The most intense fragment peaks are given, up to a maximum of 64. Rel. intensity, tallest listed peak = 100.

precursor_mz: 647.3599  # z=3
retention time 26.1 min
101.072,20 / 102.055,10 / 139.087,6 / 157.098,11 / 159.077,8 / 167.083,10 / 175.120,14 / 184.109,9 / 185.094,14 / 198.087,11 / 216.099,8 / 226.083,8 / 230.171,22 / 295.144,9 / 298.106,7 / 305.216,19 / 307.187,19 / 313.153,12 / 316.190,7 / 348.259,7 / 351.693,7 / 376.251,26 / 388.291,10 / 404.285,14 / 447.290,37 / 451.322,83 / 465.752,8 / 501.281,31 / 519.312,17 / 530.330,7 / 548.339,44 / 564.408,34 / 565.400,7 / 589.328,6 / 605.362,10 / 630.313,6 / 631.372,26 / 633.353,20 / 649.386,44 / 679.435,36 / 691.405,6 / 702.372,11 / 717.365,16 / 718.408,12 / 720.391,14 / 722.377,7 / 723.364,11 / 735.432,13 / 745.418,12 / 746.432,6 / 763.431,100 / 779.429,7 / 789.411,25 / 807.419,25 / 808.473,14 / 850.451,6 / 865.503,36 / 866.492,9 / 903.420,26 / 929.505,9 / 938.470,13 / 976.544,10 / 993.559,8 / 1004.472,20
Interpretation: (tmtpro)-AATTNPSQGEDLK(tmtpro)
Estimated probability: 99%
Elemental formula: C70[13C]14H140N18[15N]4O29
Mass error: +3.7 ppm
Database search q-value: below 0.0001
Residues the ladder does not order: P6-S7
Peak assignments: 101.072 [Q immonium], 102.055 [E immonium], 157.098 [int PS-CO], 167.083 [int PS-H2O], 185.094 [int PS], 198.087 [int TN-H2O], 216.099 [int TN], 295.144 [int TNP-H2O], 305.216 [intact tag], 313.153 [int TNP], 348.259 [a1], 376.251 [b1], 447.290 [b2], 451.322 [y1], 530.330 [b3-H2O], 548.339 [b3], 564.408 [y2], 589.328 [y8++], 631.372 [b4-H2O], 649.386 [b4], 679.435 [y3], 735.432 [a5], 745.418 [b5-H2O], 763.431 [b5], 808.473 [y4], 865.503 [y5], 929.505 [b7-H2O], 993.559 [y6]

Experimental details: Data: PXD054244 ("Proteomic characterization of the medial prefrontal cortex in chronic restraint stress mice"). The analysed material came from Mus musculus. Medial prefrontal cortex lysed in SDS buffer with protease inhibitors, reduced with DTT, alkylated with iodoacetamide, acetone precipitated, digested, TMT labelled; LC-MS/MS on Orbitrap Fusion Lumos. Sample details: material: medial prefrontal cortex. Digestion was done with trypsin. Run on Orbitrap Fusion Lumos.